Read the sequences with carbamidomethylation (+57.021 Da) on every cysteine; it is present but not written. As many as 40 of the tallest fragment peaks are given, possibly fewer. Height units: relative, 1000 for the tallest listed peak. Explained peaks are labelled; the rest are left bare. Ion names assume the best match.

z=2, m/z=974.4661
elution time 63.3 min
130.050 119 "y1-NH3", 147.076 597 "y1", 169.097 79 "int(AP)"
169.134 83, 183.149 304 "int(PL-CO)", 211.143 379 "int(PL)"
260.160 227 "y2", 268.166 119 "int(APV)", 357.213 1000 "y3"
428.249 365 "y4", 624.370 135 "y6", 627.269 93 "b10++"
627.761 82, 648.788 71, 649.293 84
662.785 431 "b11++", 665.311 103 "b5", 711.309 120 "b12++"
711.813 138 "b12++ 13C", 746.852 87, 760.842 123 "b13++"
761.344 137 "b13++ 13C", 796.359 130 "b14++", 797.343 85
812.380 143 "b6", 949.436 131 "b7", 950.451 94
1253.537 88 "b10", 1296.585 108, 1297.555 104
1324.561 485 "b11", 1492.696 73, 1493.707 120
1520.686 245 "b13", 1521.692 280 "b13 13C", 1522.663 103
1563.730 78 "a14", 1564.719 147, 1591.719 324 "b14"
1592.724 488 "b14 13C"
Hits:
1) WQNVHFHCSGAPVAPLQ (99%)
Mass error: -1.7 ppm; Bonds covered: 10 of 16; Protein match: Calcium/calmodulin-dependent protein kinase type II subunit beta (CAMK2B, Q13554); Species: Homo sapiens; Order not shown by the fragments: W1-H5, C8-G10

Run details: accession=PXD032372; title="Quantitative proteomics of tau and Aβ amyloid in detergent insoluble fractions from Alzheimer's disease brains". Sample species: Homo sapiens. Conditions of this sample: material: frontal cortex; clinical group: Alzheimer's disease. Enzymatic digestion was performed using trypsin. The instrument was Orbitrap Eclipse, and the fragmentation method was HCD.